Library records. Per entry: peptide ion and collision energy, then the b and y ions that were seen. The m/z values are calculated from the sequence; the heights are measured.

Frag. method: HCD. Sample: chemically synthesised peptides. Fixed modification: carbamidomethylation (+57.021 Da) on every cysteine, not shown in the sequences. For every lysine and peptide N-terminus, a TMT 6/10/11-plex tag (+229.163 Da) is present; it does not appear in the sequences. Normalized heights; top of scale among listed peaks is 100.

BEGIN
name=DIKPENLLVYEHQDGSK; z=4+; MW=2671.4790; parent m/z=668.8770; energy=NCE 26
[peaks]
345.1971 = 9 (b1)
376.2757 = 22 (y1)
382.2110 = 17 (y5 2+)
408.2732 = 15 (b3 2+)
450.7405 = 43 (y6 2+)
463.3078 = 7 (y2)
515.2618 = 4 (y7 2+)
520.3292 = 41 (y3)
521.3209 = 22 (b5 2+)
578.3423 = 9 (b6 2+)
596.7935 = 9 (y8 2+)
634.8843 = 24 (b7 2+)
635.3562 = 100 (y4)
637.3644 = 93 (b12 3+)
646.3276 = 7 (y9 2+)
680.0507 = 61 (b13 3+)
691.4264 = 35 (b8 2+)
718.3929 = 37 (b14 3+)
737.4001 = 9 (b15 3+)
740.9606 = 50 (b9 2+)
763.4147 = 54 (y5)
776.7703 = 7 (y16 3+)
822.4922 = 22 (b10 2+)
887.0135 = 63 (b11 2+)
900.4736 = 11 (y6)
955.5430 = 13 (b12 2+)
END

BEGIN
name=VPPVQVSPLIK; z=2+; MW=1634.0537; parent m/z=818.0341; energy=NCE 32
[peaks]
329.2386 = 38 (b1)
376.2757 = 7 (y1)
426.2914 = 2 (b2)
489.3598 = 2 (y2)
605.3920 = 2 (y9 2+)
622.4125 = 2 (b4)
653.9185 = 100 (y10 2+)
699.4966 = 11 (y4)
750.4711 = 2 (b5)
786.5287 = 9 (y5)
849.5396 = 2 (b6)
885.5970 = 4 (y6)
936.5716 = 2 (b7)
1013.6556 = 3 (y7)
1112.7241 = 1 (y8)
1209.7769 = 3 (y9)
1259.7925 = 1 (b10)
1306.8296 = 24 (y10)
END

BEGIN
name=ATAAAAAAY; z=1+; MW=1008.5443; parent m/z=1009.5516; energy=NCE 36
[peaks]
301.2073 = 29 (b1)
402.2550 = 39 (b2)
473.2921 = 66 (b3)
544.3292 = 100 (b4)
615.3663 = 94 (b5)
686.4034 = 74 (b6)
757.4406 = 37 (b7)
828.4777 = 8 (b8)
END

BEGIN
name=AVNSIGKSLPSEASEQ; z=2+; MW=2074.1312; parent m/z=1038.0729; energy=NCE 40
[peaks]
147.0764 = 20 (y1)
276.1190 = 2 (y2)
301.2073 = 100 (b1)
363.1510 = 2 (y3)
400.2757 = 46 (b2)
434.1881 = 2 (y4)
514.3187 = 42 (b3)
601.3507 = 52 (b4)
608.3767 = 54 (b8 2+)
664.9188 = 29 (b9 2+)
713.4451 = 3 (b10 2+)
714.4348 = 24 (b5)
747.3156 = 7 (y7)
756.9611 = 6 (b11 2+)
771.4562 = 16 (b6)
821.4824 = 13 (b12 2+)
857.0010 = 5 (b13 2+)
900.5170 = 5 (b14 2+)
1128.7141 = 11 (b7)
1215.7461 = 10 (b8)
1328.8302 = 3 (b9)
1361.7109 = 2 (y11)
END